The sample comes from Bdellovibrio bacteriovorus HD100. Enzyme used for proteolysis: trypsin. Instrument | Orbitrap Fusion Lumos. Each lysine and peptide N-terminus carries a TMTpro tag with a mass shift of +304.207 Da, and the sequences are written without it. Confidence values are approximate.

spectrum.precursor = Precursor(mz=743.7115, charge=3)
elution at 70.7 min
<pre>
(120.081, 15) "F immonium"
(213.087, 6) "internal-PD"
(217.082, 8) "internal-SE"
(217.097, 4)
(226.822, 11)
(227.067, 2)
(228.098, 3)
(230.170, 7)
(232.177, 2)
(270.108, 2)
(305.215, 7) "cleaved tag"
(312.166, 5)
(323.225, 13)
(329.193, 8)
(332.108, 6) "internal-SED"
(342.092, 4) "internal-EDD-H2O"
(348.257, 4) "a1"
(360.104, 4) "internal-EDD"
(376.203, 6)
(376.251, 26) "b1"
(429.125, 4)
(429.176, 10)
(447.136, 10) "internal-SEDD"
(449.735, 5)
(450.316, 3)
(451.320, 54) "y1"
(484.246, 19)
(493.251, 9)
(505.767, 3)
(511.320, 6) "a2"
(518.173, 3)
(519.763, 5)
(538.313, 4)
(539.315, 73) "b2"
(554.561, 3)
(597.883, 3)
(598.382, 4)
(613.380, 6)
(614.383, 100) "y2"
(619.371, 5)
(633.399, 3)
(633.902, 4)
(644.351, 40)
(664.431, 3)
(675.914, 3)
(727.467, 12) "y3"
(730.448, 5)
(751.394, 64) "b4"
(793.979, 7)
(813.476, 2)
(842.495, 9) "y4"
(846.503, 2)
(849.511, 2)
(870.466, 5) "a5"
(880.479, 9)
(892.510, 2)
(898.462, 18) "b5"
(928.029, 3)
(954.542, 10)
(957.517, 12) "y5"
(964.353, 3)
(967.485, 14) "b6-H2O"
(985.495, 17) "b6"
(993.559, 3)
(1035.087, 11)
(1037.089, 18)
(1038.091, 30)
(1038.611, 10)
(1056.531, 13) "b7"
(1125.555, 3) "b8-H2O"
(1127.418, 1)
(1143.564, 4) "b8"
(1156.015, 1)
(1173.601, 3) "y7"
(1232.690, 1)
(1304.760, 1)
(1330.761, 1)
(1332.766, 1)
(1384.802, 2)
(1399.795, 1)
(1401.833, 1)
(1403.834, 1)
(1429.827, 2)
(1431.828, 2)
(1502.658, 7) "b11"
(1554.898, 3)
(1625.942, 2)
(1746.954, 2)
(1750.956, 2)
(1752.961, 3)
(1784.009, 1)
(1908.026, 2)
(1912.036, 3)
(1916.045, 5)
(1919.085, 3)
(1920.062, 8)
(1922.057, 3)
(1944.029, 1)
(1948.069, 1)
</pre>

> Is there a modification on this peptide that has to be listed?
No, there is none to report.

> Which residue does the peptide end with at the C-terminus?
Lysine, written K.

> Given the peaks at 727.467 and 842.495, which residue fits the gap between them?
Observed difference: 115.028. Matching residue: aspartate (D). Residue mass: 115.027.

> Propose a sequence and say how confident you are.
AYPDFSASEDDIYK (99%)

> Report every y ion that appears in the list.
y1, y2, y3, y4, y5 and y7.

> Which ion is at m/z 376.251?
Identity of m/z 376.251: b1 - the first residue (A), charge 1+.

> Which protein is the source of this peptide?
Arginine--tRNA ligase (argS, Q6MLI2), residues 22 to 35.

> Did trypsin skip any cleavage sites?
No site was missed.